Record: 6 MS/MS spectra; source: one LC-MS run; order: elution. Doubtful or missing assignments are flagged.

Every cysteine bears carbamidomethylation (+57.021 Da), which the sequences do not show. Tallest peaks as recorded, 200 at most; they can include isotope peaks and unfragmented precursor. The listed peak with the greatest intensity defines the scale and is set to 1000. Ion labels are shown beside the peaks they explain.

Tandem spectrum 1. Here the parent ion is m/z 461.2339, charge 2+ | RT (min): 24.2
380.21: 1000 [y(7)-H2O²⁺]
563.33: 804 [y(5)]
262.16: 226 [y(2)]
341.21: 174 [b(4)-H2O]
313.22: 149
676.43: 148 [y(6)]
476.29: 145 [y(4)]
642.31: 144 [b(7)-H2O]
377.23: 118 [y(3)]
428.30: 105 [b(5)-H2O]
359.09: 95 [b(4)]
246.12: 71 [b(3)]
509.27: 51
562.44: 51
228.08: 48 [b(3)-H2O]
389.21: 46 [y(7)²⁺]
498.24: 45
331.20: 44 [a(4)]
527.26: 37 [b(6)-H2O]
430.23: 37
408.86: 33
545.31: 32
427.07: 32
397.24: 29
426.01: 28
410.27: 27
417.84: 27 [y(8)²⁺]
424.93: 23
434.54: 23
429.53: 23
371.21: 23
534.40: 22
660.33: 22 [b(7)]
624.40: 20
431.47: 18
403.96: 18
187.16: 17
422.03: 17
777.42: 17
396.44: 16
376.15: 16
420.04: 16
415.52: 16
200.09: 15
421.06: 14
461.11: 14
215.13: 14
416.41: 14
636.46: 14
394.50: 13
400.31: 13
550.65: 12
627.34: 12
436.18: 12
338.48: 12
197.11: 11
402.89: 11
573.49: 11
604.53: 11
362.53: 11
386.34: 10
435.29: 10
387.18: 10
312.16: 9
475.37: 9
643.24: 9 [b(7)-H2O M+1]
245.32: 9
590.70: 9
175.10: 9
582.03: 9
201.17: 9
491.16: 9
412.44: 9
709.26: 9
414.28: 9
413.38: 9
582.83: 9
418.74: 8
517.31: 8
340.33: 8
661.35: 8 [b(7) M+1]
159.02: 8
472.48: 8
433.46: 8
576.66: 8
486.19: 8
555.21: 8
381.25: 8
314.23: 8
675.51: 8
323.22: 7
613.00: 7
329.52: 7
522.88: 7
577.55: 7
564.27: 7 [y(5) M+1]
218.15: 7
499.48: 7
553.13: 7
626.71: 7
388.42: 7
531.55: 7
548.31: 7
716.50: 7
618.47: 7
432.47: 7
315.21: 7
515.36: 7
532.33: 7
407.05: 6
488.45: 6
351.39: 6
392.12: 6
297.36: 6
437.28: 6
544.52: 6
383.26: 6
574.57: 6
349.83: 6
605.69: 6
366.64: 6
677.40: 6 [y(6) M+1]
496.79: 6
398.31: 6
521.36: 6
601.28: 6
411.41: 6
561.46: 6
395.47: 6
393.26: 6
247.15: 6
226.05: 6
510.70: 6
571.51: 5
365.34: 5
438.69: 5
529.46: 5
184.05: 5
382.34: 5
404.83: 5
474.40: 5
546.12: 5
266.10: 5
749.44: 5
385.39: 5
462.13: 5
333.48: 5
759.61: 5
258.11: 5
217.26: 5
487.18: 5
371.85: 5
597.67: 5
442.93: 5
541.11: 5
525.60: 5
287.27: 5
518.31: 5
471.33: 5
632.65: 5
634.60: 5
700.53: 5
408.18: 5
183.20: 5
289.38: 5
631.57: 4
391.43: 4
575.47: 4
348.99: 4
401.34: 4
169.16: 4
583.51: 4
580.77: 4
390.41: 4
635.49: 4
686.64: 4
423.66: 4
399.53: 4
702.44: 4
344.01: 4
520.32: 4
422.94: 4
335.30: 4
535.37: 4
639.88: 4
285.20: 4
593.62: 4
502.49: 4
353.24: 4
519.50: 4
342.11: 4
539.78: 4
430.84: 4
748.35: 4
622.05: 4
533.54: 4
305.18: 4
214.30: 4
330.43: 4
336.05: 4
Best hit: SGTISVN[Deamidated]SR
Confidence: 99%
Other candidates: nothing close
Elemental formula: C36H64N12O16 | Mass error: -3.3 ppm

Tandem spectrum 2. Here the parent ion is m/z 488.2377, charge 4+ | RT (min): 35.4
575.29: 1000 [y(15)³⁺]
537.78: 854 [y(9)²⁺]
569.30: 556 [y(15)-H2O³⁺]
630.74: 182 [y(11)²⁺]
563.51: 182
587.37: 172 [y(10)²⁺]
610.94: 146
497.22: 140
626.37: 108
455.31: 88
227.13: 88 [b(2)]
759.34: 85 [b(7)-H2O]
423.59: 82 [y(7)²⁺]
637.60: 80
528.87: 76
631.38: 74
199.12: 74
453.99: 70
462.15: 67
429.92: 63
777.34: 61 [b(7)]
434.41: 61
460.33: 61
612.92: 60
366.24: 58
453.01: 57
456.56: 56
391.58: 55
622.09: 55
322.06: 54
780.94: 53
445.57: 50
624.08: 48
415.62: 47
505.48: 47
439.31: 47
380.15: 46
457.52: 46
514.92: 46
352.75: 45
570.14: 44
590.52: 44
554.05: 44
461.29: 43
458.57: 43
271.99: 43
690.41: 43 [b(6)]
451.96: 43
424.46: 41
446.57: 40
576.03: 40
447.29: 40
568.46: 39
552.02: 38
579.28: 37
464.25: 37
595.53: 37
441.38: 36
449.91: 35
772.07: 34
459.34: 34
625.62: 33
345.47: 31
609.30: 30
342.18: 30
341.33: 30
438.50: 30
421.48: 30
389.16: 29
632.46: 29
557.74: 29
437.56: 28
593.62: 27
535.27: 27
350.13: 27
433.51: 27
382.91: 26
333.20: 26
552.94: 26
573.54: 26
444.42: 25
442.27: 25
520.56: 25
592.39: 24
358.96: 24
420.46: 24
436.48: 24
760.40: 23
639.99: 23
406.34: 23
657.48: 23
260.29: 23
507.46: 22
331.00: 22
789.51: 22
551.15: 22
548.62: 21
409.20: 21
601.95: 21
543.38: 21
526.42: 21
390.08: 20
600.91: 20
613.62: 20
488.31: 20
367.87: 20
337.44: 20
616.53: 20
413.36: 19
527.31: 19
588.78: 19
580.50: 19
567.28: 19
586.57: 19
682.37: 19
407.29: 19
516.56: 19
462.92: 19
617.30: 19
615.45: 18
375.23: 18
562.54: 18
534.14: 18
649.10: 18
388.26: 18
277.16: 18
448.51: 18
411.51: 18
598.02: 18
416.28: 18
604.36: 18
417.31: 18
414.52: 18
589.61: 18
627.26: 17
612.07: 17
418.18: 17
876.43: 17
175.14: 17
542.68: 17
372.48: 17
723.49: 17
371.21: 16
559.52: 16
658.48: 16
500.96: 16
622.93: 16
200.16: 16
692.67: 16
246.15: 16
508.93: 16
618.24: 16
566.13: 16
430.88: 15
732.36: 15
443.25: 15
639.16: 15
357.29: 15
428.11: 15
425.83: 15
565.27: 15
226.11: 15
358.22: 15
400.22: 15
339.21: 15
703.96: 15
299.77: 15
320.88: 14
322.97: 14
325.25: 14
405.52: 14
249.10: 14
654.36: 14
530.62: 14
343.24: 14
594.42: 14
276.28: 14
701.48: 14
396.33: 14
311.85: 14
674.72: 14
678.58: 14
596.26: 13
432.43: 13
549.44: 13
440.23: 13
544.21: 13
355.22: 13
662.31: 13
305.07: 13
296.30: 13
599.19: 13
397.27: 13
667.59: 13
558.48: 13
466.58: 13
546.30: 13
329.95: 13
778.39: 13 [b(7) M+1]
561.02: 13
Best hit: ILYN[Deamidated]GQSVEVDGHSM[Oxidation]RK
Confidence: 90%
Other candidates: ILYNGQ[Deamidated]SVEVDGHSM[Oxidation]RK, 5%
Elemental formula: C82H132N24O29S | Mass error: -4.9 ppm

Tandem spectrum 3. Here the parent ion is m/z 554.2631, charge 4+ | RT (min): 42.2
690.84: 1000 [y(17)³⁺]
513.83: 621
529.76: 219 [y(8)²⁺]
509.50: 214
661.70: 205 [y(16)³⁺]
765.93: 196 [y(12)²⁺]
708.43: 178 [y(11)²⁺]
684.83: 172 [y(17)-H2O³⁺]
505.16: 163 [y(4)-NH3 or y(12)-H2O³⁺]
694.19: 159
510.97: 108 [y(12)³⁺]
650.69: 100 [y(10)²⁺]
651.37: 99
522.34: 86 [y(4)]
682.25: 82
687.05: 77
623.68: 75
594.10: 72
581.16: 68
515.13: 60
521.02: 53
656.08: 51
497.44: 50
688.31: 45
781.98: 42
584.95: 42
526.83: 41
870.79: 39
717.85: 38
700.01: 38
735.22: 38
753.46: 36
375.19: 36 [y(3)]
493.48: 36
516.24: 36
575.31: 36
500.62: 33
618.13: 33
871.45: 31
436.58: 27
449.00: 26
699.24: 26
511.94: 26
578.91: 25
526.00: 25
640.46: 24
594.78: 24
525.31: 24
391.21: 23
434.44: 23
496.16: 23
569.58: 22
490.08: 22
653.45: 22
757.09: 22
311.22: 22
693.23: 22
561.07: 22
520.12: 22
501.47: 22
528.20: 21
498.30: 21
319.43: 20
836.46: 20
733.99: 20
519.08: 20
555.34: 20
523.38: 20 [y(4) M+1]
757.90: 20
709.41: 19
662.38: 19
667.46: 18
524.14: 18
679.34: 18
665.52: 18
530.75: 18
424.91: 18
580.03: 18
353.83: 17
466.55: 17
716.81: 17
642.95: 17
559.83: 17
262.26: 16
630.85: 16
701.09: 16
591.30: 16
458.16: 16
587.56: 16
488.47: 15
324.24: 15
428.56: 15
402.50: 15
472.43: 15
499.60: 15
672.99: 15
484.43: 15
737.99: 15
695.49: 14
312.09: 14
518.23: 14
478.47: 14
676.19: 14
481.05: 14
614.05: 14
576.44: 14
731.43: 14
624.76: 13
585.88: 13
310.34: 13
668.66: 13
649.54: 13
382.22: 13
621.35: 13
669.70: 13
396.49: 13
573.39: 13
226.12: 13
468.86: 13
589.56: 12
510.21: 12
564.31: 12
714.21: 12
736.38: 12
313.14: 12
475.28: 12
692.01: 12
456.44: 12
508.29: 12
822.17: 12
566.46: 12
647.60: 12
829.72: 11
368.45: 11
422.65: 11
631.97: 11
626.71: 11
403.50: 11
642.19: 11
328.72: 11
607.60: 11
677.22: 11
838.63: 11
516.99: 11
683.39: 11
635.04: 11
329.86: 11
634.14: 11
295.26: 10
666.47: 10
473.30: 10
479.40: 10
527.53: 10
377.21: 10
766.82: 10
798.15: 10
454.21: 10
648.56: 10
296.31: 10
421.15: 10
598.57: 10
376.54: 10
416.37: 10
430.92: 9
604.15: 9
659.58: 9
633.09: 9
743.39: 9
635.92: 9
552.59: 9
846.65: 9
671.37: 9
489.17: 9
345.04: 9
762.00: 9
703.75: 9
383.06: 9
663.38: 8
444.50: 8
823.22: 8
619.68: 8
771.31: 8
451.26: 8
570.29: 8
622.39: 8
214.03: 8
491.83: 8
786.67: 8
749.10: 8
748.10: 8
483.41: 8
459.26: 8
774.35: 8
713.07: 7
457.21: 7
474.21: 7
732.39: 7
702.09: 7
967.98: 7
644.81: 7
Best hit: GSSNKPLN[Deamidated]DNQWHNVM[Oxidation]ISR
Confidence: 55%
Other candidates: GSSNKPLNDN[Deamidated]QWHNVM[Oxidation]ISR, 25%; GSSNKPLNDNQ[Deamidated]WHNVM[Oxidation]ISR, 15%

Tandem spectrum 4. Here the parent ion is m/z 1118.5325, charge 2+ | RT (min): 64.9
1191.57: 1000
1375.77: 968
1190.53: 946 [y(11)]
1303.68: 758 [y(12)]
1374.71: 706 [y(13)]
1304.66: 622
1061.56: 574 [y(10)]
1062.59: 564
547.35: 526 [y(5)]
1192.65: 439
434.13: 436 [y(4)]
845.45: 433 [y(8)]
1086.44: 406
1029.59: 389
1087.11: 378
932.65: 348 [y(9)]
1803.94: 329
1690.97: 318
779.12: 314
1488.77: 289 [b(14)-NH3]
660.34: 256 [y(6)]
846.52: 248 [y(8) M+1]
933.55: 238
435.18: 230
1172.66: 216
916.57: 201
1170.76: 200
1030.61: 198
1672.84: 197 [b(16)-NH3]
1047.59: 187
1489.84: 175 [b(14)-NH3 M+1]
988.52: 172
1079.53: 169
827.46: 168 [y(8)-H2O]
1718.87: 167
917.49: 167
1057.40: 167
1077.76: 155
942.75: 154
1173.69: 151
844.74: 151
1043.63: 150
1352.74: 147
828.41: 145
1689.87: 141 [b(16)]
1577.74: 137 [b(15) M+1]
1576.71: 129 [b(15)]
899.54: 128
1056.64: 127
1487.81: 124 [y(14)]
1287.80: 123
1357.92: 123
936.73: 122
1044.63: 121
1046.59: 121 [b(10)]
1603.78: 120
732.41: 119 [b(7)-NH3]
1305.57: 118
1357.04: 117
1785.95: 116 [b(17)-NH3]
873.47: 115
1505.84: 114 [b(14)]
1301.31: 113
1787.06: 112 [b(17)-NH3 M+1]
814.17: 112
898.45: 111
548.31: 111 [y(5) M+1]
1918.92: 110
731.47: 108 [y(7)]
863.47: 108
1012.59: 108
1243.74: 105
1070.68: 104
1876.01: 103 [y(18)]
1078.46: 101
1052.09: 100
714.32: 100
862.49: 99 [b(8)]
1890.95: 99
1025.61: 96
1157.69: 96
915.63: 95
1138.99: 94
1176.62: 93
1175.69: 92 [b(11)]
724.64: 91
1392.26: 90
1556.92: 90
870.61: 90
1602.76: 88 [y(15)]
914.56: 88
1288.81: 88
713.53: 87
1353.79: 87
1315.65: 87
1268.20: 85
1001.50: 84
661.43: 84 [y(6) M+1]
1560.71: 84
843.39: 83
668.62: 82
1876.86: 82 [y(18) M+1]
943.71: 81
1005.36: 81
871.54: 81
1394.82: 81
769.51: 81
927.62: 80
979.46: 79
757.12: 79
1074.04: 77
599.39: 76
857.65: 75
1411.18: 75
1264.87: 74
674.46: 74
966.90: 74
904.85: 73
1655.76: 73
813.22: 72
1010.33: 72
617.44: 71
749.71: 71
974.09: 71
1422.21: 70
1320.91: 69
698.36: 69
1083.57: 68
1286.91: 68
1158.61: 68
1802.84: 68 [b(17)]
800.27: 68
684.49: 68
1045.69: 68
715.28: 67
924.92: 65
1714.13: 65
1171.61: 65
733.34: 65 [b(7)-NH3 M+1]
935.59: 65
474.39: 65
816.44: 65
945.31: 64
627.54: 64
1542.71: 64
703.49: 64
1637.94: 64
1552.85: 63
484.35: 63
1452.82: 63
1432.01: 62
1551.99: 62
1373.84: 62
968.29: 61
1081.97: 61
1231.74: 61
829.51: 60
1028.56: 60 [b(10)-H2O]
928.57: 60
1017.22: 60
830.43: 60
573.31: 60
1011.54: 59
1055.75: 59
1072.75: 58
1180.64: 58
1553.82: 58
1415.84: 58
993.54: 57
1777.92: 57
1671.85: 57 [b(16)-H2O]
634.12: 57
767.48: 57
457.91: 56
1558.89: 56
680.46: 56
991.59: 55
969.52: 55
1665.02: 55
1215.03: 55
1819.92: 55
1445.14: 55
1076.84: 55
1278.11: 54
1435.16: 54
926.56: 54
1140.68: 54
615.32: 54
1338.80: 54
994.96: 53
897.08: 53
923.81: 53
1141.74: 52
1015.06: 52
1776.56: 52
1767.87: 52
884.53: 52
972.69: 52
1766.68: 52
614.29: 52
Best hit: FNVGTDDIAIEESNAIIN[Deamidated]DGK
Confidence: 85%
Other candidates: nothing close
Elemental formula: C95H150N24O38 | Mass error: -1.7 ppm

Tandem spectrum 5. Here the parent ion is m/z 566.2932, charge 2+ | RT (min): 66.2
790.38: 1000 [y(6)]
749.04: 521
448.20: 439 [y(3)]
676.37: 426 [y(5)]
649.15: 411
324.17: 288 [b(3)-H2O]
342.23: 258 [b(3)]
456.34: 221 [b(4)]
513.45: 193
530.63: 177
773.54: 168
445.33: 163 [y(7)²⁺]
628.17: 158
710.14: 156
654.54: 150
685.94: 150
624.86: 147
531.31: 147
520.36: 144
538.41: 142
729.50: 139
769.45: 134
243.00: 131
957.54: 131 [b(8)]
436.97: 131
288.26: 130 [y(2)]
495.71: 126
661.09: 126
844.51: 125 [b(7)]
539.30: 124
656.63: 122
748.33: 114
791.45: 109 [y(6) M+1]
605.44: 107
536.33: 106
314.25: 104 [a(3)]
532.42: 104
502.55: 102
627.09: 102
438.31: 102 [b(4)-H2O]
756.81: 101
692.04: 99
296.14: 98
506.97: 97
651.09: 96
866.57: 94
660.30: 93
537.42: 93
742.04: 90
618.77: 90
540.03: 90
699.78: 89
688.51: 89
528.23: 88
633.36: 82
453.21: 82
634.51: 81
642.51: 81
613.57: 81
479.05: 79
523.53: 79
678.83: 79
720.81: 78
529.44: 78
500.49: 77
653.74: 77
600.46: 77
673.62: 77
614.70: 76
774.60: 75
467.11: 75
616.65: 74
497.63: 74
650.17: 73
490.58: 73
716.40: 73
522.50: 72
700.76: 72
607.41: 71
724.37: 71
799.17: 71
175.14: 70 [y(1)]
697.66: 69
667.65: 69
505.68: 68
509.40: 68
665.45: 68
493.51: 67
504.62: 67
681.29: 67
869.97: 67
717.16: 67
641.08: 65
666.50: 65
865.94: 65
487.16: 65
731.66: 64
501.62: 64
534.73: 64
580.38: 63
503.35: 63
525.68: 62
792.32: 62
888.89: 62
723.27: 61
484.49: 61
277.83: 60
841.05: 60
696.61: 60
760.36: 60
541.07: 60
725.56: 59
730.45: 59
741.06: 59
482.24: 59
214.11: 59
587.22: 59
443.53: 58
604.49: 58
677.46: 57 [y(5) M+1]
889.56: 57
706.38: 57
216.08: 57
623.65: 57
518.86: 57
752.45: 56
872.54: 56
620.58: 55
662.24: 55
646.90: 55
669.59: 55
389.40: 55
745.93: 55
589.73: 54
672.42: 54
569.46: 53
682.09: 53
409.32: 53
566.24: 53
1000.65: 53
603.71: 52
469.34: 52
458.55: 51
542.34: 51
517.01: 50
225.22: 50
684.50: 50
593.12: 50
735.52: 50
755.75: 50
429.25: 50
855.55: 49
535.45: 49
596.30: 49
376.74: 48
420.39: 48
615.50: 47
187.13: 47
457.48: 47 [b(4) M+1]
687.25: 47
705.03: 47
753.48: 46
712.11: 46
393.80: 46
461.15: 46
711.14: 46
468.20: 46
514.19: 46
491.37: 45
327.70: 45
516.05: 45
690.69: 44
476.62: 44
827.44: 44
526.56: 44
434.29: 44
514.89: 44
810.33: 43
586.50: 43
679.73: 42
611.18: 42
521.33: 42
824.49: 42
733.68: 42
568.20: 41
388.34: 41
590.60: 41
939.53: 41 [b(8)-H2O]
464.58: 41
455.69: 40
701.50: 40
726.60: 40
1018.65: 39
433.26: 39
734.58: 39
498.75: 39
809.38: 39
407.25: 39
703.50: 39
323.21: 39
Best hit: [Formyl]-LTVNLDCIR
Confidence: 85%
Other candidates: nothing close
Elemental formula: C47H82N14O16S | Mass error: -3.1 ppm

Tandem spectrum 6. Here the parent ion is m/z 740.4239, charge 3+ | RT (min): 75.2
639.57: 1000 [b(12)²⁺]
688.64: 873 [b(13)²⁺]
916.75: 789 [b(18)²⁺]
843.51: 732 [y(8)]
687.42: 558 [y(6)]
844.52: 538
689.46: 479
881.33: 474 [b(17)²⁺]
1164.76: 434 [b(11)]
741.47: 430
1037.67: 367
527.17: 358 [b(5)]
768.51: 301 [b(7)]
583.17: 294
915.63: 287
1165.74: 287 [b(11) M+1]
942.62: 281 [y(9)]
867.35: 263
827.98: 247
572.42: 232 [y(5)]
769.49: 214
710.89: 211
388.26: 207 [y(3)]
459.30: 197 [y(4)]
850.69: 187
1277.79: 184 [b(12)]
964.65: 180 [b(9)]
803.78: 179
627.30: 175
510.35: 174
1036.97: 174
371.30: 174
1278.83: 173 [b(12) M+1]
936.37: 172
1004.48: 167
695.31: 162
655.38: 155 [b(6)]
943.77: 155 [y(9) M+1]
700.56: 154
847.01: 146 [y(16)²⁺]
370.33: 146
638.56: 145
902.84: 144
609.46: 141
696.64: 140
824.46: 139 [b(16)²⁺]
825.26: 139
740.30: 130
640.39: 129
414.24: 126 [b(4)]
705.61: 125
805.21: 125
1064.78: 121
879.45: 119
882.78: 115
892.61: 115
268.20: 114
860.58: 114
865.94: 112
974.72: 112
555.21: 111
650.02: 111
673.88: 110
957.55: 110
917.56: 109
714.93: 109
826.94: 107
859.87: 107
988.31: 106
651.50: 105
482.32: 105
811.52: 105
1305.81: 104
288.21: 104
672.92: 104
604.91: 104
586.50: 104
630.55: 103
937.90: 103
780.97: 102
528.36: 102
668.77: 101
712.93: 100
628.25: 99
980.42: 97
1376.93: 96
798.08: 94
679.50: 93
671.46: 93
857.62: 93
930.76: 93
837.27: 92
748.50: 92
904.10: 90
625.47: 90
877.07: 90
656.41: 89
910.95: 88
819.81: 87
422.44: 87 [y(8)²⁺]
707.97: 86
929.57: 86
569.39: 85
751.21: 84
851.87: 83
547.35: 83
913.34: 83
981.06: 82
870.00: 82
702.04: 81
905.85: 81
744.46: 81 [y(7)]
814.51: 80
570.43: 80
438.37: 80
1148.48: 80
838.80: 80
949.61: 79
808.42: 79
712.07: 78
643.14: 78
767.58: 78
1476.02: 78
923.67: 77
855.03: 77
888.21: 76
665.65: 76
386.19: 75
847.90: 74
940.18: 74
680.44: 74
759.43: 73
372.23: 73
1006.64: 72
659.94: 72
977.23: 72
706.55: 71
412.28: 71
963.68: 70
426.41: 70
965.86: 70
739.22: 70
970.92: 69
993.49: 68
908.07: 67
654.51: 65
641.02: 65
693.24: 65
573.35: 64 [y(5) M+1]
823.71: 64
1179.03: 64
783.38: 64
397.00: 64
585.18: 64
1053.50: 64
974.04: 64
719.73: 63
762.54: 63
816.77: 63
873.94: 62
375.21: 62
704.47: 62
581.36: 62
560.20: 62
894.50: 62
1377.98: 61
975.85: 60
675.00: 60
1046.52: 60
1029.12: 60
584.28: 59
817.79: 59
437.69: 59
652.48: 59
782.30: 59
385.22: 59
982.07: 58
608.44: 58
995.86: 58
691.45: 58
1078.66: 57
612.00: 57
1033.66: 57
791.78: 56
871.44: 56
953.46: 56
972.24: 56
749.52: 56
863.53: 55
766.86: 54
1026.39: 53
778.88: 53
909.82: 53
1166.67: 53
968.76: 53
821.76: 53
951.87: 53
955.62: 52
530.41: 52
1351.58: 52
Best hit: N[Deamidated]GQLIQLPVAEIVVGDIAQIK
Confidence: 90%
Other candidates: NGQ[Deamidated]LIQLPVAEIVVGDIAQIK, 10%
Elemental formula: C100H171N25O31 | Mass error: -3.3 ppm

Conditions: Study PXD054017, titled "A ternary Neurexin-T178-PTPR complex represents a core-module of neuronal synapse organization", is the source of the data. The study covers Mus musculus and Rattus norvegicus. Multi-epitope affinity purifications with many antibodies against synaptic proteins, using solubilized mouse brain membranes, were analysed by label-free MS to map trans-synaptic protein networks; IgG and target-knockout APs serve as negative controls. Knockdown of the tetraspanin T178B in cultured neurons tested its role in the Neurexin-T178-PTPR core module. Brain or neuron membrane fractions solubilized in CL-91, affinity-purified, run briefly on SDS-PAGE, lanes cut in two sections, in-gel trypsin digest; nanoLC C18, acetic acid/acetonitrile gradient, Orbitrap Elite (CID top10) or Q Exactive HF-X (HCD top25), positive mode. The peptides come from proteins digested with trypsin. Tandem mass spectra were obtained by CID. Expect fragment mass errors of up to 0.5 m/z.